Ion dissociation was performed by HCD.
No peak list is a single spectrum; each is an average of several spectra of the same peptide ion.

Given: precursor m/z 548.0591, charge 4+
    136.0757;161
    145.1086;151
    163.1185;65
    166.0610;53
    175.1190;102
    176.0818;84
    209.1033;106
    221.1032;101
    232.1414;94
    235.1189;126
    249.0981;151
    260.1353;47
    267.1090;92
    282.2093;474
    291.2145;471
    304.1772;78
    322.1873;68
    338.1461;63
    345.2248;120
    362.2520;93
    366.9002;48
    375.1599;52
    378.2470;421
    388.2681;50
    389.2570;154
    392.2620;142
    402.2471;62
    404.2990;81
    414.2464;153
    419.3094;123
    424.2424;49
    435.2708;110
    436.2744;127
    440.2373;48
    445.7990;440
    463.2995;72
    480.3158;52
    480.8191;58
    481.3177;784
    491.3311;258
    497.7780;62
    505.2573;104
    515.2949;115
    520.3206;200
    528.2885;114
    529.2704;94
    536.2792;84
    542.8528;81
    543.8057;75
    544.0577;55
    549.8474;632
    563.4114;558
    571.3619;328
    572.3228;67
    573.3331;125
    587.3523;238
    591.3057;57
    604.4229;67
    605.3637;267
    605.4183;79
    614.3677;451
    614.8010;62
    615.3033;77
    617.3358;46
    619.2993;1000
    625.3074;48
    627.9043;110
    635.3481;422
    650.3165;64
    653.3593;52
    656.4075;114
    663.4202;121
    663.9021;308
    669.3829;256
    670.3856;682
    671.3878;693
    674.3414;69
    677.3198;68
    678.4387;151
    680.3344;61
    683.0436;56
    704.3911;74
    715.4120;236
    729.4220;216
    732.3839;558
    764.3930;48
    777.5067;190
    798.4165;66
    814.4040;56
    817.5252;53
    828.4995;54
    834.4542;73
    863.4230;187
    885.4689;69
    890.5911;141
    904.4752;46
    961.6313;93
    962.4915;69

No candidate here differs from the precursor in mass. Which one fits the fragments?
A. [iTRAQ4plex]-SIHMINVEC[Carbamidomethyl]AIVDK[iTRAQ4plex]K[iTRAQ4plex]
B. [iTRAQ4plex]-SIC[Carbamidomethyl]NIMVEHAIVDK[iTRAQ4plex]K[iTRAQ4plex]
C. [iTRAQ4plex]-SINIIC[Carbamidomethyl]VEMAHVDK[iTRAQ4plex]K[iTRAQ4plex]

Answer B: [iTRAQ4plex]-SIC[Carbamidomethyl]NIMVEHAIVDK[iTRAQ4plex]K[iTRAQ4plex]. A count of matched b and y ions gives 16 for A, 25 for B and 9 for C.

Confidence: confident, 99%
Fragment matches: 145.1086 tag ion; 209.1033 int HA; 232.1414 b(1); 249.0981 int EH-H2O; 267.1090 int EH; 282.2093 y(2)++; 291.2145 y(1); 322.1873 int HAI; 338.1461 int EHA; 345.2248 b(2); 366.9002 y(7)+++; 389.2570 y(4)++; 445.7990 y(5)++; 481.3177 y(6)++; 505.2573 b(3); 543.8057 precursor-NH3++++; 544.0577 precursor-NH3++++ isotope; 549.8474 y(7)++; 563.4114 y(2); 591.3057 a(4); 605.3637 y(8)-H2O++; 614.3677 y(8)++; 614.8010 b(9)++; 615.3033 b(9)++ isotope; 619.2993 b(4); 650.3165 b(10)++; 653.3593 y(14)+++; 663.9021 y(9)++; 678.4387 y(3); 704.3911 a(5); 729.4220 y(10)++; 732.3839 b(5); 777.5067 y(4); 863.4230 b(6); 890.5911 y(5); 961.6313 y(6); 962.4915 b(7)